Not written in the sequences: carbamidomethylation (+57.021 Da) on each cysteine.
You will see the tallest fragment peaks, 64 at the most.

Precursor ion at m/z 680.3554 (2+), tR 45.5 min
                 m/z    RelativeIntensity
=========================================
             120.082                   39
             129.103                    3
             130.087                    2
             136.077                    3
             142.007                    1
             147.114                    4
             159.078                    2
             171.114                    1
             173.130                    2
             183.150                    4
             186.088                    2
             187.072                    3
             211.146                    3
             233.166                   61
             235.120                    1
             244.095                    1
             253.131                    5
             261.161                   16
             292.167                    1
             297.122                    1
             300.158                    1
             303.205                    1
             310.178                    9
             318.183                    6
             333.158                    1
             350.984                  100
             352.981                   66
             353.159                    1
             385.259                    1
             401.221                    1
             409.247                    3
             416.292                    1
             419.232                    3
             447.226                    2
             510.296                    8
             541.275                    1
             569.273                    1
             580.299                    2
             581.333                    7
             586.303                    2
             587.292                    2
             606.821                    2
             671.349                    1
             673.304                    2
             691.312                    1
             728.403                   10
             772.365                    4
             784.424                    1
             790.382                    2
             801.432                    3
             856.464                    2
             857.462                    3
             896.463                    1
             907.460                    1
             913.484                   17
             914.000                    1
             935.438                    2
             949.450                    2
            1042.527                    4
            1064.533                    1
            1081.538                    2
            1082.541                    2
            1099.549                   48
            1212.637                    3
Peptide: FLGEGQFATVYK (prob. 99%)
Modified residues: none
Calculated monoisotopic mass: 1358.6871 Da
Precursor error: +6.8 ppm
Explained intensity: 55%
Protein: Cyclin-dependent kinase 7 (CDK7, P50613)
Measured neutral mass: 1358.696 Da
Fragment ions: 233.166 -> a2, 1099.549 -> y10, 120.082 -> immonium F, 913.484 -> y8, 261.161 -> b2, 728.403 -> y6, 310.178 -> y2, 510.296 -> y4, 581.333 -> y5, 318.183 -> b3, 147.114 -> y1, 1042.527 -> y9, 187.072 -> int(GE), 409.247 -> y3, 419.232 -> a4, 129.103 -> y1-H2O, 136.077 -> immonium Y, 1212.637 -> y11, 856.464 -> y7, 130.087 -> y1-NH3, 159.078 -> int(GE-CO), 1082.541 -> y10-H2O isotope, 1081.538 -> y10-H2O, 606.821 -> y11 2+, 447.226 -> b4, 186.088 -> int(GQ), 541.275 -> y10-H2O 2+, 244.095 -> int(GEG), 300.158 -> int(LGE), 333.158 -> int(GQF), 292.167 -> y2-H2O, 171.114 -> int(LG), 896.463 -> y8-NH3, 671.349 -> precursor-H2O 2+

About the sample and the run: Species sampled: Homo sapiens. Peptide fragmentation: HCD.